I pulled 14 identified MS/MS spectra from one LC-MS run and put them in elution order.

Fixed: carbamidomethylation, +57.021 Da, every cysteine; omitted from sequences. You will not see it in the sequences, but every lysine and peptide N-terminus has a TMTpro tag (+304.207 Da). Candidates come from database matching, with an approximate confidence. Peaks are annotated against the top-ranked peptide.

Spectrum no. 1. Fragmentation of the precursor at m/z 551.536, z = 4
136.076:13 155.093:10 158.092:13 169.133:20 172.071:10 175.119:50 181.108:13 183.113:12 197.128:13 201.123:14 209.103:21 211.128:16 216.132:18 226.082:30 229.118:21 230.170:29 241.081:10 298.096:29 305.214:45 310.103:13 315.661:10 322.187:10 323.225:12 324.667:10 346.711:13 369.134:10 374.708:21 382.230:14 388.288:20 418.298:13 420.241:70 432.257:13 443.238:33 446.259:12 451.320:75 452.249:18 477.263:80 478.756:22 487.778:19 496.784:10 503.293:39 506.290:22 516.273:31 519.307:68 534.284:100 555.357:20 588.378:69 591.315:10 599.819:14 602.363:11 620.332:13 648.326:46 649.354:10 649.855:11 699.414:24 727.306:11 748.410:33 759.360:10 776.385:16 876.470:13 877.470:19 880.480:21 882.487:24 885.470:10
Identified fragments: y(1) = 451.320, y(2) = 588.378, y(3) = 748.410, y(3)^2+ = 374.708, y(4) = 885.470, y(4)^2+ = 443.238, y(5)^2+ = 478.756, y(7)^2+ = 599.819, y(8)^2+ = 649.354, b(1) = 420.241, b(2) = 477.263, b(3) = 534.284, b(4) = 648.326, b(5) = 776.385, b(3)-18 = 516.273, b(5)-17 = 759.360, a(3) = 506.290, a(4) = 620.332, internal-GN = 172.071, internal-AH-28 = 181.108, internal-EV-28 = 201.123, internal-AH = 209.103, internal-EV = 229.118, internal-HC = 298.096, internal-IAH = 322.187, internal-AHC = 369.134, cleaved tag = 305.214, y(8)^2+ iso1 = 649.855
Proposed peptide: N(deam)GGNQEVEIAHCHK as its M+1 isotope
Est. probability: 90%
Also possible: nothing close
Modified residues: deamidation on N1
Observed mass: 2202.115 Da (M+1 peak)

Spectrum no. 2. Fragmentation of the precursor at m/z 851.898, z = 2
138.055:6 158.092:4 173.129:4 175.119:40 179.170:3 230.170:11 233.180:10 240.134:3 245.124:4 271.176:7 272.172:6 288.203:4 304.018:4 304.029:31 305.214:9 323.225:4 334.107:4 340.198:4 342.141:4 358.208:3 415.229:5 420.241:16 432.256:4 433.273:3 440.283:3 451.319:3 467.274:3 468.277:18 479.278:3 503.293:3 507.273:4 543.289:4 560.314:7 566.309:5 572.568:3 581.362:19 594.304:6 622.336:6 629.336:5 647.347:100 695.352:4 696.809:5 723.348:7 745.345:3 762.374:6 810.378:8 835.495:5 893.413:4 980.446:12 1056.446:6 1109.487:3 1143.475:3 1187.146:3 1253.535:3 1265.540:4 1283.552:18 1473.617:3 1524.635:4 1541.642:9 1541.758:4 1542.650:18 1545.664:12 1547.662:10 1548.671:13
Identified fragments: y(1) = 175.119, y(2) = 288.203, y(4) = 432.256, y(5) = 503.293, y(6) = 560.314, y(7) = 647.347, y(8) = 762.374, y(9) = 893.413, y(10) = 980.446, y(11) = 1109.487, y(13) = 1283.552, b(1) = 420.241, b(2) = 507.273, b(3) = 594.304, b(4) = 723.348, b(5) = 810.378, b(7) = 1056.446, b(8) = 1143.475, y(1)-17 = 158.092, y(2)-17 = 271.176, y(3)-17 = 358.208, y(4)-17 = 415.229, y(6)-17 = 543.289, y(7)-18 = 629.336, y(8)-17 = 745.345, y(13)-18 = 1265.540, b(10)-18 = 1253.535, a(2) = 479.278, a(3) = 566.309, a(4) = 695.352, internal-SMD = 334.107, cleaved tag = 305.214
Proposed peptide: DSSESMDSGAGSIR
Est. probability: 99%
Also possible: nothing close
Modified residues: only the fixed ones
Observed mass: 1701.781 Da

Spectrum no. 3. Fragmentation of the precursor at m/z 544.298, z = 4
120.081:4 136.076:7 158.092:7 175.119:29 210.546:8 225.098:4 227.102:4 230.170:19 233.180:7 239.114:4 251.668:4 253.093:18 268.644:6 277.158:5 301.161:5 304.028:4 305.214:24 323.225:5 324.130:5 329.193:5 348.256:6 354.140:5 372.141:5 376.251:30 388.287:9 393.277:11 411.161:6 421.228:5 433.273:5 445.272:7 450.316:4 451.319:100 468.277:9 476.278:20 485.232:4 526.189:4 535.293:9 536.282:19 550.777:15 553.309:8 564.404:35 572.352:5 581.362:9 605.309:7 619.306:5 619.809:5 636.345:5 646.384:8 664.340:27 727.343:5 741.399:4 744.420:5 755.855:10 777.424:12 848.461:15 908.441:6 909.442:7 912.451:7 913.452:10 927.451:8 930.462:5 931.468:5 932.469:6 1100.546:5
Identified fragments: y(1) = 451.319, y(2) = 564.404, b(1) = 376.251, b(2) = 536.282, b(3) = 664.340, b(4) = 777.424, b(5) = 848.461, b(7) = 1100.546, b(7)^2+ = 550.777, b(8)^2+ = 619.306, b(10)^2+ = 727.343, b(10)^3+ = 485.232, b(11)^2+ = 755.855, a(1) = 348.256, a(3) = 636.345, internal-HD-28 = 225.098, internal-HT = 239.114, internal-HD = 253.093, internal-AHD = 324.130, internal-DHT = 354.140, internal-HTDG = 411.161, cleaved tag = 305.214, b(8)^2+ iso1 = 619.809
Proposed peptide: ACQLAHDHTDGVIK as its M+1 isotope
Est. probability: 99%
Also possible: nothing close
Modified residues: only the fixed ones
Observed mass: 2173.163 Da (M+1 peak)

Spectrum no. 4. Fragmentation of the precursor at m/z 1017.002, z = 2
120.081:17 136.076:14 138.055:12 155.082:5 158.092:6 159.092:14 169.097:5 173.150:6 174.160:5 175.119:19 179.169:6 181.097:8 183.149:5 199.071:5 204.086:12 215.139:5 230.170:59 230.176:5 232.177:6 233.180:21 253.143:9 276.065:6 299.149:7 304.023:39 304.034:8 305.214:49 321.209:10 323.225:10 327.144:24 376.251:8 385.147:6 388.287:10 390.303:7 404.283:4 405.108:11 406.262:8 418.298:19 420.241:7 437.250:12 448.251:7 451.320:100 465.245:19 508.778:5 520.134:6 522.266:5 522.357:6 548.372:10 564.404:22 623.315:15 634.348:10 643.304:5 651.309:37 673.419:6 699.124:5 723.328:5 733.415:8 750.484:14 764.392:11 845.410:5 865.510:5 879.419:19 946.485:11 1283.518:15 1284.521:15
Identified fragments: y(1) = 451.320, y(2) = 564.404, y(3) = 750.484, y(4) = 865.510, b(1) = 465.245, b(2) = 522.266, b(3) = 651.309, b(4) = 764.392, b(5) = 879.419, b(8) = 1283.518, a(1) = 437.250, a(3) = 623.315, internal-DCE = 405.108, internal-DCED = 520.134, W immonium = 159.092, cleaved tag = 305.214, b(8) iso1 = 1284.521
Proposed peptide: CGEIDCEDWIK
Est. probability: 99%
Also possible: nothing close
Modified residues: only the fixed ones
Observed mass: 2031.989 Da

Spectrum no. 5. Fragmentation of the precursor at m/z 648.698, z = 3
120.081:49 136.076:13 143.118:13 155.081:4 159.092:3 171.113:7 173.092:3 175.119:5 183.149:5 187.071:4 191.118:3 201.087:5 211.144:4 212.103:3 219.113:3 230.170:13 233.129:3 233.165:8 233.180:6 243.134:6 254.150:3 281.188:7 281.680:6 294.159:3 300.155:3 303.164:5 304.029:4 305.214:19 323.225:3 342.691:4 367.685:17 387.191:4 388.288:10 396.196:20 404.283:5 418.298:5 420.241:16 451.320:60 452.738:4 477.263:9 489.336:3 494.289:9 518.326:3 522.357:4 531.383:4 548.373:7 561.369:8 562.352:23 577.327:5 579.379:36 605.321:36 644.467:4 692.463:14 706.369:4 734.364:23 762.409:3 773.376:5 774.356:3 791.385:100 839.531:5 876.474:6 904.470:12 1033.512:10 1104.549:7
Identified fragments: y(1) = 451.320, y(2) = 579.379, y(3) = 692.463, y(4) = 839.531, b(1) = 420.241, b(2) = 477.263, b(3) = 605.321, b(4) = 734.364, b(5) = 791.385, b(6) = 904.470, b(7) = 1033.512, b(8) = 1104.549, y(2)-18 = 561.369, y(2)-17 = 562.352, y(2)-17^2+ = 281.680, b(5)-18 = 773.376, b(5)-17 = 774.356, a(3) = 577.327, a(4) = 706.369, a(6) = 876.474, internal-GI-28 = 143.118, internal-GI = 171.113, internal-EA-28 = 173.092, internal-EG = 187.071, internal-AF-28 = 191.118, internal-EA = 201.087, internal-AF = 219.113, internal-IE = 243.134, internal-EGI = 300.155, F immonium = 120.081, cleaved tag = 305.214
Proposed peptide: DGQEGIEAFIQK as its M+1 isotope
Est. probability: 99%
Also possible: nothing close
Modified residues: only the fixed ones
Observed mass: 1943.072 Da (M+1 peak)

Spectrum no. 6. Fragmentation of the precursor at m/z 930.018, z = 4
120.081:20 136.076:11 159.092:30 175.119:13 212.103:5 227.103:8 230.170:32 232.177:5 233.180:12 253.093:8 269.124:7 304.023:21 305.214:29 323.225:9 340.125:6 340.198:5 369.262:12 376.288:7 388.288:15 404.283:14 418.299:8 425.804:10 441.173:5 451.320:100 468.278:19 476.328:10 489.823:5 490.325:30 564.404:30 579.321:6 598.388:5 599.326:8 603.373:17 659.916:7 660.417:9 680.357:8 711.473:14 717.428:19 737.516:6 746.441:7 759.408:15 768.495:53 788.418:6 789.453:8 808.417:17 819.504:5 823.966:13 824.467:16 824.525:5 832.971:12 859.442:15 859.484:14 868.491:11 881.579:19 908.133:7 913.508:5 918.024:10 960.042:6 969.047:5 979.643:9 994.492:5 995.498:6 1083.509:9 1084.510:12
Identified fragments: y(1) = 451.320, y(2) = 564.404, y(3) = 711.473, y(4) = 768.495, y(5) = 881.579, b(1) = 737.516, b(1)^2+ = 369.262, b(2)^2+ = 425.804, b(3) = 979.643, b(3)^2+ = 490.325, b(5)^2+ = 603.373, b(6)^2+ = 659.916, b(7)^2+ = 717.428, b(9)^2+ = 789.453, b(10)^2+ = 832.971, b(11)^2+ = 868.491, b(12)^2+ = 918.024, b(10)-18^2+ = 823.966, b(11)-18^2+ = 859.484, b(13)-17^2+ = 960.042, internal-EP = 227.103, internal-HD = 253.093, internal-SHD = 340.125, internal-TSHD = 441.173, F immonium = 120.081, cleaved tag = 305.214, b(6)^2+ iso1 = 660.417, b(10)-18^2+ iso1 = 824.467
Proposed peptide: KIEPELDGSSAVTSHDSSTNGLIGFIK as its M+2 isotope
Est. probability: 95%
Also possible: nothing close
Modified residues: only the fixed ones
Observed mass: 3716.043 Da (M+2 peak)

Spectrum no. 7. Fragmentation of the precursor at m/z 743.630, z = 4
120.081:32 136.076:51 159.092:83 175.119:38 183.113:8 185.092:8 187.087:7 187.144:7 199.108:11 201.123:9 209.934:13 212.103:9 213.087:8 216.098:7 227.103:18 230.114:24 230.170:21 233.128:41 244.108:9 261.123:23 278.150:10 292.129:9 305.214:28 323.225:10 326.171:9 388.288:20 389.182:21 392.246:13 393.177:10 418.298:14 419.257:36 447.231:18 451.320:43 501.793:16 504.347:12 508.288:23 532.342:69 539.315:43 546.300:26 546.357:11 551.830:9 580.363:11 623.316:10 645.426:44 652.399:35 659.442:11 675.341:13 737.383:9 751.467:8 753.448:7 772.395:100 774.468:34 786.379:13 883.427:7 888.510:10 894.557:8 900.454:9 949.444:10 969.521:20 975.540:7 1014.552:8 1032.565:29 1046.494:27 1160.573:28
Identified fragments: y(1) = 175.119, y(4) = 447.231, y(5) = 546.300, y(6) = 675.341, y(7) = 772.395, y(8) = 900.454, y(10) = 1160.573, b(1) = 419.257, b(2) = 532.342, b(3) = 645.426, b(4) = 774.468, b(5) = 888.510, b(6) = 975.540, b(7) = 1032.565, y(8)-17 = 883.427, y(9)-17 = 1046.494, b(7)-18 = 1014.552, a(2) = 504.347, internal-VT-18 = 183.113, internal-TP = 199.108, internal-VT = 201.123, internal-TQ-18 = 212.103, internal-SQ = 216.098, internal-PE = 227.103, internal-TQ = 230.114, internal-PY-28 = 233.128, internal-GW = 244.108, internal-PY = 261.123, internal-QY = 292.129, internal-PEV = 326.171, internal-PYQ = 389.182, internal-TQY = 393.177, Y immonium = 136.076, W immonium = 159.092, cleaved tag = 305.214
Proposed peptide: NLLENSGWVTQYTPYQPEVSQGR as its M+1 isotope
Est. probability: 99%
Also possible: nothing close
Modified residues: only the fixed ones
Observed mass: 2970.491 Da (M+1 peak)

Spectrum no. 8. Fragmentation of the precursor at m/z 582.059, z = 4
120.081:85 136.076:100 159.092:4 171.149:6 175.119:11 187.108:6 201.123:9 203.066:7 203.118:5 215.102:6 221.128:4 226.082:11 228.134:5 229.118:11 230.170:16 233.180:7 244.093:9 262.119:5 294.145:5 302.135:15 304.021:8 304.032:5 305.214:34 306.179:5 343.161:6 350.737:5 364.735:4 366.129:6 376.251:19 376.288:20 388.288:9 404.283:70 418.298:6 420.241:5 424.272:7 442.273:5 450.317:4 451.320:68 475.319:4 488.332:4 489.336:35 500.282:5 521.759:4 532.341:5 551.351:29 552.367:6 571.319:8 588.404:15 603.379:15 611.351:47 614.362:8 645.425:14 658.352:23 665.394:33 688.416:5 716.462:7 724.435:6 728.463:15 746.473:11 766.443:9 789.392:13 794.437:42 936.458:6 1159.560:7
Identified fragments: y(1) = 451.320, y(2) = 611.351, y(2)^2+ = 306.179, y(3) = 724.435, b(1) = 404.283, b(2) = 551.351, b(3) = 665.394, b(4) = 794.437, b(7) = 1159.560, a(1) = 376.288, a(4) = 766.443, internal-DV-28 = 187.108, internal-VE-28 = 201.123, internal-SD = 203.066, internal-DV = 215.102, internal-NE-18 = 226.082, internal-NL = 228.134, internal-VE = 229.118, internal-NE = 244.093, internal-FN = 262.119, internal-SDV = 302.135, internal-VEN = 343.161, internal-YSD = 366.129, F immonium = 120.081, Y immonium = 136.076, cleaved tag = 305.214
Proposed peptide: VFNEYSDVVENLCK as its M+1 isotope
Est. probability: 99%
Also possible: nothing close
Modified residues: only the fixed ones
Observed mass: 2324.207 Da (M+1 peak)

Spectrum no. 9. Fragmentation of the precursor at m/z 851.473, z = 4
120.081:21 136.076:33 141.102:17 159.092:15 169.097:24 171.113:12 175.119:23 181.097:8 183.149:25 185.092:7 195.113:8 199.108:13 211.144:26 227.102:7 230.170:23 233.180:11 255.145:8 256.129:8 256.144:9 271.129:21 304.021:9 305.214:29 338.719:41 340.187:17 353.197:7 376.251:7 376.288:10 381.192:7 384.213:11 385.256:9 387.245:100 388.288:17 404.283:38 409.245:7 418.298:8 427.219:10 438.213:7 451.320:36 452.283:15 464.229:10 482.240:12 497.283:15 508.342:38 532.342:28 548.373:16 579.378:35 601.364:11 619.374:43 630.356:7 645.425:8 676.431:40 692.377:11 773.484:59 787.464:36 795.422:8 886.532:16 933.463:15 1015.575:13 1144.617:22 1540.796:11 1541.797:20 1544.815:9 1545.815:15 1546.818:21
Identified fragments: y(1) = 451.320, y(2) = 508.342, y(3) = 579.378, y(4) = 676.431, y(4)^2+ = 338.719, y(5) = 773.484, y(5)^2+ = 387.245, b(1) = 404.283, b(2) = 532.342, b(3) = 619.374, b(5) = 787.464, b(6) = 886.532, b(7) = 1015.575, b(8) = 1144.617, b(3)-18 = 601.364, a(1) = 376.288, internal-PA-28 = 141.102, internal-PA = 169.097, internal-AV = 171.113, internal-TP-18 = 181.097, internal-PL-28 = 183.149, internal-SP = 185.092, internal-PP = 195.113, internal-TP = 199.108, internal-PL = 211.144, internal-EP = 227.102, internal-SPA = 256.129, internal-PLE = 340.187, internal-PPW = 381.192, internal-TPLP = 409.245, internal-PLES = 427.219, internal-PPWT = 482.240, internal-PPWTPL = 692.377, W immonium = 159.092, cleaved tag = 305.214
Proposed peptide: VQSPAVEEPPWTPLPTPLESPAPPAGK as its M+2 isotope
Est. probability: 90%
Also possible: nothing close
Modified residues: only the fixed ones
Observed mass: 3401.863 Da (M+2 peak)

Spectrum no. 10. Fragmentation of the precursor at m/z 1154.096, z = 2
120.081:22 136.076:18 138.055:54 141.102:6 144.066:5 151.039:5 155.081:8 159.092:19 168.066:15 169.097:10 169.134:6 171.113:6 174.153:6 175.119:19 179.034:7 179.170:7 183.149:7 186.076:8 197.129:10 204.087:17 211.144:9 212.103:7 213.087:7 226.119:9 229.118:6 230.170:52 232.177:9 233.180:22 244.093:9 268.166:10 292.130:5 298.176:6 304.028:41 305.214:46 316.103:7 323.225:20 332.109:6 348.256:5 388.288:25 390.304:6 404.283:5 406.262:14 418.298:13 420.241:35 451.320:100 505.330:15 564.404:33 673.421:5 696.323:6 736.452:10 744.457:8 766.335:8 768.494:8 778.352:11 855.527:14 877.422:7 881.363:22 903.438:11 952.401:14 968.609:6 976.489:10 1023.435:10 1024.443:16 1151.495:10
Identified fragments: y(1) = 451.320, y(2) = 564.404, y(4) = 768.494, y(5) = 855.527, y(6) = 968.609, b(1) = 420.241, b(4) = 766.335, b(5) = 881.363, b(6) = 952.401, b(7) = 1023.435, b(8) = 1151.495, internal-SGF = 292.130, F immonium = 120.081, W immonium = 159.092, cleaved tag = 305.214, b(7) iso1 = 1024.443
Proposed peptide: DCGEDAAQWISGFLK as its M+2 isotope
Est. probability: 99%
Also possible: nothing close
Modified residues: only the fixed ones
Observed mass: 2306.177 Da (M+2 peak)

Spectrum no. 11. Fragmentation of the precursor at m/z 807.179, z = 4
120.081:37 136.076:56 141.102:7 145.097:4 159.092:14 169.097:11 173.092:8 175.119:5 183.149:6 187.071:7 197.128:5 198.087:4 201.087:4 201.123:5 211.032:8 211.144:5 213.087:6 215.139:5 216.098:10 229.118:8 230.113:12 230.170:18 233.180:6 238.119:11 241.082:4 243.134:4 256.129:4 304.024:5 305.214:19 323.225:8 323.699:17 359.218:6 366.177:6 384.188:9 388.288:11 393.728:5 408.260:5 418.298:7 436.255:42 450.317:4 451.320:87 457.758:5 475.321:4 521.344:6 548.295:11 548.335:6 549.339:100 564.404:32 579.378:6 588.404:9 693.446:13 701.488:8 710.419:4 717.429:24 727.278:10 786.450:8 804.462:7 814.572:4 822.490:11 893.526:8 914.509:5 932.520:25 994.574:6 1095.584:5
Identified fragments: y(1) = 451.320, y(2) = 564.404, y(3) = 693.446, y(4) = 822.490, y(5) = 893.526, y(6) = 994.574, b(1) = 436.255, b(2) = 549.339, b(4) = 717.429, b(5) = 804.462, b(6) = 932.520, b(7) = 1095.584, b(5)-18 = 786.450, b(6)-18 = 914.509, a(1) = 408.260, a(2) = 521.344, internal-PA-28 = 141.102, internal-TA-28 = 145.097, internal-PA = 169.097, internal-TA = 173.092, internal-IP-28 = 183.149, internal-GE = 187.071, internal-LT-18 = 197.128, internal-SQ-18 = 198.087, internal-AE = 201.087, internal-VE-28 = 201.123, internal-IP = 211.144, internal-LT = 215.139, internal-SQ = 216.098, internal-VE = 229.118, internal-PAS-18 = 238.119, internal-EL = 243.134, internal-PAS = 256.129, internal-PASQ = 384.188, F immonium = 120.081, Y immonium = 136.076, cleaved tag = 305.214
Proposed peptide: MIPASQYFSSGETSVVELTAEELK as its M+1 isotope
Est. probability: 99%
Also possible: nothing close
Modified residues: only the fixed ones
Observed mass: 3224.687 Da (M+1 peak)

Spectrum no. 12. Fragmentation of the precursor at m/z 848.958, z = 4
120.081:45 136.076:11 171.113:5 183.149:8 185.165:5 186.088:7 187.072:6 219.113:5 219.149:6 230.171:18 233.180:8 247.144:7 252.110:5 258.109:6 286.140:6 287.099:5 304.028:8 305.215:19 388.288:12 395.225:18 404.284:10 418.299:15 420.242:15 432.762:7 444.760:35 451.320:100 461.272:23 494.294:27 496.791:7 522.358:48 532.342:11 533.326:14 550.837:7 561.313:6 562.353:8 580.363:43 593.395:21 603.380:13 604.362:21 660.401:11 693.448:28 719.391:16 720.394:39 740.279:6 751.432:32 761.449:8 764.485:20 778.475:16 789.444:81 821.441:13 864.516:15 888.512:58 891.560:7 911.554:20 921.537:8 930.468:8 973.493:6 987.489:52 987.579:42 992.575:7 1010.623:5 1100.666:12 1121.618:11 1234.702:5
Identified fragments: y(1) = 451.320, y(2) = 522.358, y(3) = 593.395, y(5) = 778.475, y(6) = 891.560, b(1) = 404.284, b(2) = 533.326, b(3) = 604.362, b(4) = 751.432, b(5) = 864.516, b(6) = 921.537, b(7) = 992.575, b(8) = 1121.618, b(9) = 1234.702, b(14)^2+ = 930.468, b(15)^2+ = 987.489, y(5)-17 = 761.449, internal-GAE = 258.109, F immonium = 120.081, cleaved tag = 305.215
Proposed peptide: VEAFLGAELCQEAHNPIMSVLGQAAK as its M+1 isotope
Est. probability: 99%
Also possible: nothing close
Modified residues: only the fixed ones
Observed mass: 3391.803 Da (M+1 peak)

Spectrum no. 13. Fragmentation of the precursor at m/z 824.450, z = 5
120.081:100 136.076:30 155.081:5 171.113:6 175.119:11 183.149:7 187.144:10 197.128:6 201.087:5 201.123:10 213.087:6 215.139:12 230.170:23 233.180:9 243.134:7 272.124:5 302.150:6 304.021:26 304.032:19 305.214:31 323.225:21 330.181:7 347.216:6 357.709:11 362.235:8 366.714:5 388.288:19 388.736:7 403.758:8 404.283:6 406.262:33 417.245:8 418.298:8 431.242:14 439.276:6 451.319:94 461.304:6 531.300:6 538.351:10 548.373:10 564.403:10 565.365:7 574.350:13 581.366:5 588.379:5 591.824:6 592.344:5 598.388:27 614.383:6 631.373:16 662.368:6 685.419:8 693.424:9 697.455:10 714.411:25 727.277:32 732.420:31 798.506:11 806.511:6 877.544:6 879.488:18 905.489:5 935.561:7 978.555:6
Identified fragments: y(1) = 451.319, y(2) = 598.388, y(3) = 697.455, y(4) = 798.506, y(5) = 935.561, y(7)^2+ = 581.366, b(1) = 406.262, b(3) = 574.350, b(4) = 631.373, b(5) = 732.420, b(6) = 879.488, b(7) = 978.555, b(5)-18 = 714.411, internal-TL-28 = 187.144, internal-TL-18 = 197.128, internal-VT = 201.123, internal-TL = 215.139, internal-LE = 243.134, F immonium = 120.081, Y immonium = 136.076, cleaved tag = 305.214
Proposed peptide: TPAGTFVTLEEGKGDLEEYGHDLLHTVFK as its M+2 isotope
Est. probability: 90%
Also possible: nothing close
Modified residues: only the fixed ones
Observed mass: 4117.214 Da (M+2 peak)

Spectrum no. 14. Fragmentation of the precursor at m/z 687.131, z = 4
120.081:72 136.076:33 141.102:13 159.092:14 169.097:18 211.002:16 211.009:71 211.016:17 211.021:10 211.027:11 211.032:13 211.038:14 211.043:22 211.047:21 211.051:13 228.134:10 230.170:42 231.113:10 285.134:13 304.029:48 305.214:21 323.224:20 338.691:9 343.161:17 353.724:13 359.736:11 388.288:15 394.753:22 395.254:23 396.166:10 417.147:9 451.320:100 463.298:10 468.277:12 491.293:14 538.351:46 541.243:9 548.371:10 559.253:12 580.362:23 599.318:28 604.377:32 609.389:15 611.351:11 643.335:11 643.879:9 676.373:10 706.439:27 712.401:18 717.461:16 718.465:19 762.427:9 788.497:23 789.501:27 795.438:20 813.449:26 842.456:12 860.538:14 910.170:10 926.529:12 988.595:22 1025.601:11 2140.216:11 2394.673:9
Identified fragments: y(1) = 451.320, y(2) = 538.351, y(3) = 609.389, y(4) = 706.439, y(4)^2+ = 353.724, b(1) = 468.277, b(2) = 599.318, b(3) = 712.401, b(4) = 813.449, b(5) = 926.529, b(6) = 1025.601, b(4)-18 = 795.438, internal-VQD = 343.161, F immonium = 120.081, Y immonium = 136.076, cleaved tag = 305.214
Proposed peptide: YMLTIVQDILHFEMPASK as its M+1 isotope
Est. probability: 99%
Also possible: nothing close
Modified residues: only the fixed ones
Observed mass: 2744.495 Da (M+1 peak)

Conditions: Sampled organism(s): Rattus norvegicus. Conditions of this sample: strain: Wistar (RjHan:WI), male; material: liver; fraction: 2. Enzyme: trypsin. Acquisition details: instrument Q Exactive HF, fragmentation HCD.